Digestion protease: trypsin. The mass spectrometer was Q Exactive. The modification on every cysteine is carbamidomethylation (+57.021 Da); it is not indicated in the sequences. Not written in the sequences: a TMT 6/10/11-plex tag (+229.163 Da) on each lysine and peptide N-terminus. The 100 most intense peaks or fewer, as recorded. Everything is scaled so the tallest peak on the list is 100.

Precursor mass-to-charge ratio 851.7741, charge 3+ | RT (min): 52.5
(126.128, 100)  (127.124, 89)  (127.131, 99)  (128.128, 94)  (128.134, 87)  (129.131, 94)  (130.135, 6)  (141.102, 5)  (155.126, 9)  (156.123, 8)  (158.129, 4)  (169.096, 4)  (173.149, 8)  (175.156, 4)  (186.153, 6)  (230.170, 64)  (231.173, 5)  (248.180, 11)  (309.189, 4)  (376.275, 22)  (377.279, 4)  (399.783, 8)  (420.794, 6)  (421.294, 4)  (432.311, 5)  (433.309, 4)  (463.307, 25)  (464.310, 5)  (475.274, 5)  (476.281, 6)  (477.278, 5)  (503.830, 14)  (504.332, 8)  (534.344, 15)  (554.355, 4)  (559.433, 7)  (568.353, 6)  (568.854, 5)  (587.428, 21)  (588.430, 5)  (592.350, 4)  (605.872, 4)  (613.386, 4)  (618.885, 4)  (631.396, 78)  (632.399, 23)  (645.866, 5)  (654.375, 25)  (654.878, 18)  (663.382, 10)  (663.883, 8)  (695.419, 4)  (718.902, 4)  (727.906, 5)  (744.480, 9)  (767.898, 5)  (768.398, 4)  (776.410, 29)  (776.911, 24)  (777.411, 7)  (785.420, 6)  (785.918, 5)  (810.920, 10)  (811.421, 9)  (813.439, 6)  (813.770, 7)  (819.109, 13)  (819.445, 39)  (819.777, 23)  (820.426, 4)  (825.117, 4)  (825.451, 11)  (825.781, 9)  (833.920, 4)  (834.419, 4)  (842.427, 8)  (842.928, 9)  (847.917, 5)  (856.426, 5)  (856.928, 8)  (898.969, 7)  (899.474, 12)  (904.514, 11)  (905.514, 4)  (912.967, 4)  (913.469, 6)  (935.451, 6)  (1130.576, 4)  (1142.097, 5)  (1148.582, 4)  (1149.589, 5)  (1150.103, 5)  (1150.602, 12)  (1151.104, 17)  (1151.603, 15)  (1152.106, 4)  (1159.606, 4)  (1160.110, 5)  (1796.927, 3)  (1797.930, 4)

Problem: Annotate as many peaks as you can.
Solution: 376.275 y1+ +K | 463.307 y2+ +S | 534.344 y3+ +A | 631.396 y4+ +P | 744.480 y5+ +L | 904.514 y6+ +C | 1148.582 y8+ +ED | 587.428 b1+ +K | 420.794 b3++ +PR | 613.386 y4-H2O+ | 1130.576 y8-H2O+ | 503.830 b5-H3PO4++ | 568.353 b6-H3PO4++ | 654.375 b8-H3PO4++ | 718.902 b9-H3PO4++ | 776.410 b10-H3PO4++ | 856.426 b11-H3PO4++ | 912.967 b12-H3PO4++ | 559.433 a1+ | 819.109 prec-H3PO4+++ | 141.102 int PA-CO | 169.096 int PA | 230.170 intact tag | 126.128 reporter ion | 127.124 reporter ion | 127.131 reporter ion | 128.128 reporter ion | 128.134 reporter ion | 129.131 reporter ion | 130.135 reporter ion | 231.173 intact tag isotope | 377.279 y1+ isotope | 421.294 b3++ isotope | 464.310 y2+ isotope | 504.332 b5-H3PO4++ isotope | 568.854 b6-H3PO4++ isotope | 588.430 b1+ isotope | 632.399 y4+ isotope | 654.878 b8-H3PO4++ isotope | 776.911 b10-H3PO4++ isotope | 777.411 b10-H3PO4++ 2nd isotope | 856.928 b11-H3PO4++ isotope | 905.514 y6+ isotope | 913.469 b12-H3PO4++ isotope | 1149.589 y8+ isotope

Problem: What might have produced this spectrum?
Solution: KPRPS(+79.97)EGDEDCLPASK
Estimated confidence: very high, 99%

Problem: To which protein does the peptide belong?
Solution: Ribonuclease P protein subunit p30 (RPP30, P78346), residues 247 to 262.

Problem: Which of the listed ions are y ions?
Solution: y1, y2, y3, y4, y5, y6 and y8.